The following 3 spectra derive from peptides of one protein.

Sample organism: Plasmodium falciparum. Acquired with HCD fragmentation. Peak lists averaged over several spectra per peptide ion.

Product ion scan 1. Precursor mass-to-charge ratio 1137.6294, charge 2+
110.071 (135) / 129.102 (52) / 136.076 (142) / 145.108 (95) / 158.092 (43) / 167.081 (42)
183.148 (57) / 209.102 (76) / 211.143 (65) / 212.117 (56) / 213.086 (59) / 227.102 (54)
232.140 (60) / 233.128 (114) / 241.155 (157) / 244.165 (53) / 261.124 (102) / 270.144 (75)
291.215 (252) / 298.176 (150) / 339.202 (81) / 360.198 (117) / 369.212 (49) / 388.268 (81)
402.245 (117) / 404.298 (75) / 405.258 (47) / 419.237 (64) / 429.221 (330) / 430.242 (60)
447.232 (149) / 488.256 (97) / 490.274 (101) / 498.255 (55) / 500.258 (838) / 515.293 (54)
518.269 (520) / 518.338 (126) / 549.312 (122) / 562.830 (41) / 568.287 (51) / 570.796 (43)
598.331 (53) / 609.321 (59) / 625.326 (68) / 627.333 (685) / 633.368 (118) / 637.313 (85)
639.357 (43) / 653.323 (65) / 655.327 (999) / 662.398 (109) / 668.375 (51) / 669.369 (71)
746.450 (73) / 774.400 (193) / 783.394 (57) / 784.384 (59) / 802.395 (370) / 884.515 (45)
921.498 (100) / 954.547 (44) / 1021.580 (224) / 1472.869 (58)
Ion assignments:
402.245 → y(4)
549.312 → y(5)
662.398 → y(6)
1021.580 → y(9)
1472.869 → y(13)
232.140 → b(1)
360.198 → b(2)
447.232 → b(3)
518.269 → b(4)
655.327 → b(5)
802.395 → b(6)
570.796 → b(9) 2+
627.333 → b(10) 2+
158.092 → y(1)-NH3
429.221 → b(3)-H2O
500.258 → b(4)-H2O
637.313 → b(5)-H2O
784.384 → b(6)-H2O
419.237 → a(3)
490.274 → a(4)
774.400 → a(6)
183.148 → int PL-CO
209.102 → int AH
211.143 → int PL
233.128 → int PY-CO
261.124 → int PY
339.202 → int PLQ
110.071 → imm H
136.076 → imm Y
145.108 → tag ion
Candidates:
- [+144.1021]-SQSAHFPLQLPYVLFGLGR, 99%

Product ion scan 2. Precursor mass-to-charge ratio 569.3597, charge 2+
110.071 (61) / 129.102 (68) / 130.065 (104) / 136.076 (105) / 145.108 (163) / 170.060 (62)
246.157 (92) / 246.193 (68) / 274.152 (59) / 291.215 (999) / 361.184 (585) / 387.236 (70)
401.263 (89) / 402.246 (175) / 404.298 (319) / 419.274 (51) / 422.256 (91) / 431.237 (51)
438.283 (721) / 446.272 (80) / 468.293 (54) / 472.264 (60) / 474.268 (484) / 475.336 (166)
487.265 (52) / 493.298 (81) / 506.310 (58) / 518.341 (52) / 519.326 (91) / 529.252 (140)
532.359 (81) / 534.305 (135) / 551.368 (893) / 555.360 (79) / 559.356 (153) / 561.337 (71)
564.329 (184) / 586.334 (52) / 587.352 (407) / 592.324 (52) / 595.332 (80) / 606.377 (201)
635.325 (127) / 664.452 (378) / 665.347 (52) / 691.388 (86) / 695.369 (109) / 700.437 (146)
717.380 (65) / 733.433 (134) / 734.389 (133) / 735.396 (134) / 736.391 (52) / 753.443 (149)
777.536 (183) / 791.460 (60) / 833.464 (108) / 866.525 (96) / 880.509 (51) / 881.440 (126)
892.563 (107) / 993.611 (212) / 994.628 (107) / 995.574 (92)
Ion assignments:
291.215 → y(1)
438.283 → y(2)
551.368 → y(3)
664.452 → y(4)
777.536 → y(5)
892.563 → y(6)
246.157 → b(1)
361.184 → b(2)
474.268 → b(3)
587.352 → b(4)
700.437 → b(5)
446.272 → a(3)
559.356 → a(4)
145.108 → tag ion
Candidates:
- [+144.1021]-TDLILFK[+144.1021], 99%

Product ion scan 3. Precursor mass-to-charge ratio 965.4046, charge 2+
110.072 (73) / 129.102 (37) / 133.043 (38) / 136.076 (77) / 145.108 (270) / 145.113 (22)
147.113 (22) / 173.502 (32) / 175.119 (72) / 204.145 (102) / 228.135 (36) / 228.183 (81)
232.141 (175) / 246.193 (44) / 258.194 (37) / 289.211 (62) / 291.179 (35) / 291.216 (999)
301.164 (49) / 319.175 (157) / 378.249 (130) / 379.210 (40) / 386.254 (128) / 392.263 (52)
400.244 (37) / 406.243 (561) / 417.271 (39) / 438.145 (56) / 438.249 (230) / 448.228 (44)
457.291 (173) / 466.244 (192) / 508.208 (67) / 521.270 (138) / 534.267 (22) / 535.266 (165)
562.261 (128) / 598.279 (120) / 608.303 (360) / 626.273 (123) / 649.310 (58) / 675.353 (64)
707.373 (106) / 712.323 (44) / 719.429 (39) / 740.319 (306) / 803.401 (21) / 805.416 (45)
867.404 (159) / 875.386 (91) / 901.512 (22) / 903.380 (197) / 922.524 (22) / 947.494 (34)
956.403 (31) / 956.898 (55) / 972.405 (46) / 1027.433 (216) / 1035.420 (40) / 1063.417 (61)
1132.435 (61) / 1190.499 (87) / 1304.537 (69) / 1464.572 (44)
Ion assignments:
291.216 → y(1)
406.243 → y(2)
521.270 → y(3)
608.303 → y(4)
707.373 → y(5)
867.404 → y(6)
1027.433 → y(7)
1190.499 → y(8)
1304.537 → y(9)
1464.572 → y(10)
232.141 → b(1)
319.175 → b(2)
466.244 → b(3)
626.273 → b(4)
740.319 → b(5)
903.380 → b(6)
1063.417 → b(7)
301.164 → b(2)-H2O
448.228 → b(3)-H2O
204.145 → a(1)
291.179 → a(2)
438.249 → a(3)
598.279 → a(4)
712.323 → a(5)
875.386 → a(6)
1035.420 → a(7)
956.403 → parent-H2O 2+
956.898 → parent-NH3 2+
438.145 → int C[+57.0215]NY
133.043 → imm C(cam)
136.076 → imm Y
145.108 → tag ion
Candidates:
- [+144.1021]-SSFC[+57.0215]NYC[+57.0215]C[+57.0215]VSDDK[+144.1021], 99%

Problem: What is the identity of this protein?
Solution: T-cell immunomodulatory protein homolog (PFE1445c, Q8I3H7).

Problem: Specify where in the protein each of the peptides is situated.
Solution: TDLILFK (102-108), SSFCNYCCVSDDK (357-369), SQSAHFPLQLPYVLFGLGR (601-619).

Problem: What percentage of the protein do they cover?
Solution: They cover 5% of the protein, 39 of its 719 residues.